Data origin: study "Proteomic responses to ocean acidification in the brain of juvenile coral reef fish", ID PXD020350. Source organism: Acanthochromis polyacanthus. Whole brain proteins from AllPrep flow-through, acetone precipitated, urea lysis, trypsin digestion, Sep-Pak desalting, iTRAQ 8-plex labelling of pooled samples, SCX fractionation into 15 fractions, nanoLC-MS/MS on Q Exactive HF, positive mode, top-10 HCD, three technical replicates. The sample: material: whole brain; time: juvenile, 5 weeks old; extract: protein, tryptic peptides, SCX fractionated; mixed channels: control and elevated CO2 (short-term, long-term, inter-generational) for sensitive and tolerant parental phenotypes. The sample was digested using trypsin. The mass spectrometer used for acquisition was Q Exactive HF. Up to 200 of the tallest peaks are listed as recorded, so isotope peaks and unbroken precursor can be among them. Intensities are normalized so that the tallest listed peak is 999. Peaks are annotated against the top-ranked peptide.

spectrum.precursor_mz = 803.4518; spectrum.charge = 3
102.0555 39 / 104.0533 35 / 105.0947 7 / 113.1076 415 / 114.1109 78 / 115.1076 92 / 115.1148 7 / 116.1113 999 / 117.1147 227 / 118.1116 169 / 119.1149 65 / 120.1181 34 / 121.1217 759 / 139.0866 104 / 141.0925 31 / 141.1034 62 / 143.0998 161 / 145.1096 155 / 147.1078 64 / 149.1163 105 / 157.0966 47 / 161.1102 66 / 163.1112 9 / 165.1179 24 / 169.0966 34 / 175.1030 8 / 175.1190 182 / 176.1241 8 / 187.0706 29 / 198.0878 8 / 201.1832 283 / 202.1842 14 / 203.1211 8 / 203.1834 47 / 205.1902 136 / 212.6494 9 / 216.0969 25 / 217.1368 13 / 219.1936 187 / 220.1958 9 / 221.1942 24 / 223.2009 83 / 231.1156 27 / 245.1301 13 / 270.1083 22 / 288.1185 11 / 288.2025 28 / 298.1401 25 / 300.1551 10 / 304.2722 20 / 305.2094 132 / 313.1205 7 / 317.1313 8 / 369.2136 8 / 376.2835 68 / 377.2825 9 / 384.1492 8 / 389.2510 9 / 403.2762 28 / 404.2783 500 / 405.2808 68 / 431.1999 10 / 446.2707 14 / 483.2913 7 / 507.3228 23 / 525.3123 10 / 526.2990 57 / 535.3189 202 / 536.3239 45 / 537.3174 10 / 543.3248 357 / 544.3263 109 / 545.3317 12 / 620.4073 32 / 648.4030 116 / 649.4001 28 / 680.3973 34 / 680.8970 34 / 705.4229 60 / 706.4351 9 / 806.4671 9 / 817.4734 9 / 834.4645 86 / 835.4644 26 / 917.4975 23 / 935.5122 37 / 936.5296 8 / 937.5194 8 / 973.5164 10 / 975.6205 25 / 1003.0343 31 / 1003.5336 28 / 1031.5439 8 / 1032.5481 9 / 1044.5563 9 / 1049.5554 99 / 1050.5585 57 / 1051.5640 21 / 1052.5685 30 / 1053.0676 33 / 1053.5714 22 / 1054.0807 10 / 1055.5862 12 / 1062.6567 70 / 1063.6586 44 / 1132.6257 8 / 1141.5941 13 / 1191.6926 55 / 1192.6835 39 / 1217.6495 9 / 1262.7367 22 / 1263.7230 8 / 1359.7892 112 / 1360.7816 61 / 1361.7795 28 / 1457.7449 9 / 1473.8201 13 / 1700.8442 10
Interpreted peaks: 102.0555 E immonium, 104.0533 M immonium, 113.1076 tag reporter, 114.1109 tag reporter, 115.1076 tag reporter, 115.1148 tag reporter, 116.1113 tag reporter, 117.1147 tag reporter, 118.1116 tag reporter, 119.1149 tag reporter, 120.1181 tag reporter, 121.1217 tag reporter, 141.1034 PA-CO internal, 169.0966 PA internal, 175.1190 y1, 176.1241 y1 iso1, 187.0706 GE internal, 198.0878 TN-H2O internal, 216.0969 TN internal, 217.1368 ML-CO internal, 245.1301 ML internal, 270.1083 GET-H2O internal, 288.1185 GET internal, 288.2025 y2, 298.1401 PAE internal, 300.1551 LGE internal, 305.2094 tag ion, 369.2136 PGTI internal, 376.2835 a1, 389.2510 y3, 404.2783 b1, 405.2808 b1 iso1, 446.2707 y4, 507.3228 a2, 525.3123 y5-H2O, 526.2990 y5-NH3, 535.3189 b2, 536.3239 b2 iso1, 543.3248 y5, 544.3263 y5 iso1, 545.3317 y5 iso2, 620.4073 a3, 648.4030 b3, 680.3973 y10²⁺, 680.8970 y10²⁺ iso1, 705.4229 b4, 806.4671 a5, 817.4734 PAESK[iTRAQ8plex] internal, 834.4645 b5, 835.4644 b5 iso1, 917.4975 b6-H2O, 935.5122 b6, 937.5194 y15²⁺, 973.5164 b13-NH3²⁺, 975.6205 y6, 1003.0343 y16²⁺, 1003.5336 y16²⁺ iso1, 1031.5439 b7-H2O, 1032.5481 b7-H2O iso1, 1049.5554 b7, 1050.5585 b7 iso1, 1051.5640 b7 iso2, 1052.5685 b15-NH3²⁺, 1053.0676 b15-NH3²⁺ iso1, 1053.5714 b15-NH3²⁺ iso2, 1054.0807 b15-NH3²⁺ iso3, 1062.6567 y7, 1063.6586 y7 iso1, 1191.6926 y8, 1217.6495 b9, 1262.7367 y9, 1359.7892 y10, 1360.7816 y10 iso1, 1361.7795 y10 iso2, 1473.8201 y11
Likeliest peptide: [iTRAQ8plex]-VMLGETNPAESK[iTRAQ8plex]PGTIR (secure, 99%)
PTMs: an iTRAQ 8-plex tag on the N-terminus and an iTRAQ 8-plex tag on K12; Molecular formula: C90[13C]14H178N28[15N]2O32S; Theoretical neutral mass: 2407.3355 Da; Precursor error: -0.8 ppm; Cleavages seen: 16 of 16; Residues whose order the peaks leave open: none